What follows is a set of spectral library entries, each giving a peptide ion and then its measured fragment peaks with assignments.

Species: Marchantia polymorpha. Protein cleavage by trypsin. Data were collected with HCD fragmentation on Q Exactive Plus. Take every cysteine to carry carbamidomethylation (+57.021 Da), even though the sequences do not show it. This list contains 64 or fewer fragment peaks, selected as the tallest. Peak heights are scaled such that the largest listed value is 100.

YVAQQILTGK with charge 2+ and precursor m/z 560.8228
101.0711|6 = Imm-Q
102.0553|5
110.0714|6
120.0806|9
129.1023|23 = y1-H2O
130.0648|8
130.0863|10 = y1-NH3
136.0756|100 = Imm-Y
143.1174|6 = VA-CO internal
146.0595|4
147.1127|21 = y1
155.0810|4
155.1183|4
159.0764|4 = TG internal
170.0593|4
171.1130|4 = VA internal
173.1282|10
174.0544|6
175.1185|7
180.1017|6
185.1645|5
200.1026|6 = AQ internal
201.0655|8
201.1229|9
203.1218|8
204.1347|11 = y2
215.1384|7 = LT internal
231.1158|8
235.1438|100 = a2
241.0609|4
243.1331|8
251.1023|11
255.0757|5
262.1383|10
263.1389|28 = b2
275.1697|4
305.1811|15 = y3
319.1600|10
328.1606|8 = AQQ internal
361.2066|7
418.2684|12 = y4
441.2441|7 = AQQI internal
475.2513|10
490.2344|6
515.7526|5
531.3483|7 = y5
554.3256|5
596.2662|5
603.3223|9
642.3775|4 = y6-NH3
645.3502|8
659.4080|12 = y6
679.2817|8
766.3829|12
770.4344|4 = y7-NH3
774.3890|7
787.4797|8
792.3665|6
831.4208|18
858.5028|60 = y8
879.4615|6
891.4346|6
957.5666|5 = y9
1054.4596|4
Estimated probability: 99%